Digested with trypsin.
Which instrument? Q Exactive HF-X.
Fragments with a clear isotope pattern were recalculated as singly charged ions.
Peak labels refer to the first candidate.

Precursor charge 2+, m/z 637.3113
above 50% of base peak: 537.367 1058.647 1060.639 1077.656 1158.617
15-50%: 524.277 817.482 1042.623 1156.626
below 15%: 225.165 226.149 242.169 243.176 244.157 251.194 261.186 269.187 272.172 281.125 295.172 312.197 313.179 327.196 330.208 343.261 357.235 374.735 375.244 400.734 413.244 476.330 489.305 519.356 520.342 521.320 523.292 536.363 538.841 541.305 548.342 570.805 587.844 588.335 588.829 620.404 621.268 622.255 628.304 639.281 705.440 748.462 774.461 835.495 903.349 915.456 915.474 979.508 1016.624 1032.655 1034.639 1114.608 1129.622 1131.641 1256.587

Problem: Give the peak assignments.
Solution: y2+ (343.261); y4+ (537.367); y4++ (269.187); b2+ (261.186); y4-H2O+ (519.356); y4-NH3+ (520.342); y5-H3PO4+ (620.404); y6-H3PO4+ (748.462); y6-H3PO4++ (374.735); y7-H3PO4+ (915.456); b2-H2O+ (243.176); b2-NH3+ (244.157); b3-H3PO4+ (330.208); b5-H3PO4+ (639.281); prec-H2O++ (628.304)

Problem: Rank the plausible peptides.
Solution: QK(+4.03)S(+79.97)QT(+79.97)PPR(+6.02)R(+6.02) [99%]

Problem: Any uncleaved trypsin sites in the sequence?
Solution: No, none.

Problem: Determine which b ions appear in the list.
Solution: b2.